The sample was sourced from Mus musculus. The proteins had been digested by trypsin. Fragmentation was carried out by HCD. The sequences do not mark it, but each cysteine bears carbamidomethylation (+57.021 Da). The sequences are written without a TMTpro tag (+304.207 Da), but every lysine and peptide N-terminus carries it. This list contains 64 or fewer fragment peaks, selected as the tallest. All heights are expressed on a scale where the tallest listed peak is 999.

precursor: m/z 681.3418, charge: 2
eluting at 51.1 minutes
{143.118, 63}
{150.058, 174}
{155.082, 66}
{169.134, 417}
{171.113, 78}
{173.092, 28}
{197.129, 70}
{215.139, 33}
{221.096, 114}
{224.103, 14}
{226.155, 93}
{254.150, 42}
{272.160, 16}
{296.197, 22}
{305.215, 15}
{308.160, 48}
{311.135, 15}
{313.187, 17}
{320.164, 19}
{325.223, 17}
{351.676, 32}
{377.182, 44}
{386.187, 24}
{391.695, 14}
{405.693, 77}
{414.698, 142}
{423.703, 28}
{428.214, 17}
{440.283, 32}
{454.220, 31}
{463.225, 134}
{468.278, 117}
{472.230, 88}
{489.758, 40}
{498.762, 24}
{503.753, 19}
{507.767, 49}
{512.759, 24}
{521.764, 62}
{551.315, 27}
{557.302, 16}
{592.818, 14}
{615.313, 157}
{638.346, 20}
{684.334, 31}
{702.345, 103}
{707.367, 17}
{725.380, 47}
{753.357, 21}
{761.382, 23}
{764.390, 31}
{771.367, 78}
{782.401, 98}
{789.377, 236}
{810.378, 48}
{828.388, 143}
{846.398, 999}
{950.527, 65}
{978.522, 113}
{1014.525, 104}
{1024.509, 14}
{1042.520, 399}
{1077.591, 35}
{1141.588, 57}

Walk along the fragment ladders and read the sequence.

The neutral mass calculated from the precursor m/z 681.3418 and charge 2+ is 1360.669 Da.

y ions read from the C-terminal end; the starting point is water plus a proton (19.018):
y1 150.058: +131.040 = M
y2 221.096: +71.038 = A
y3 320.164: +99.068 = V
Going from the last y ion to the whole peptide (MH+): 1041.51 = a gap, left open

b ions read from the N-terminal end; the starting point is a proton (1.007):
b1 468.278: +467.271 = Y with the terminal +304.21
b2 615.313: +147.035 = M(+15.99)
b3 702.345: +87.032 = S
b4 789.377: +87.032 = S
b5 846.398: +57.021 = G
b7 1042.520: +196.122 = a gap, perhaps P + V
b8 1141.588: +99.068 = V
Whole peptide (MH+, less water) minus the last b ion: 202.08 = a gap, perhaps A + M, or D + S, or T + T

Putting the steps together: YM(+15.99)SSG[196.122 Da]VAM. This is not a full sequence.

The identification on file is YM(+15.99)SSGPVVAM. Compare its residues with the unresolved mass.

PV weighs 196.121, for the gap of 196.122.
Its calculated mass is 1360.669 Da, and the precursor gives 1360.669.

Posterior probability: 99%
Matched peaks:
b5: 846.398
internal PV-CO: 169.134
b7: 1042.520
b4: 789.377
y1: 150.058
b2: 615.313
b5-H2O: 828.388
b1: 468.278
y2: 221.096
b7-CH4SO: 978.522
a7: 1014.525
b3: 702.345
b5-CH4SO: 782.401
b4-H2O: 771.367
internal VA: 171.113
internal PV: 197.129
internal GP: 155.082
internal VA-CO: 143.118
b8: 1141.588
b4-CH4SO: 725.380
internal GPV: 254.150
b8-CH4SO: 1077.591
a1: 440.283
b3-H2O: 684.334
b2-CH4SO: 551.315
a4: 761.382
internal PVV: 296.197
b3-CH4SO: 638.346
y3: 320.164
whole tag: 305.215
b7-H2O: 1024.509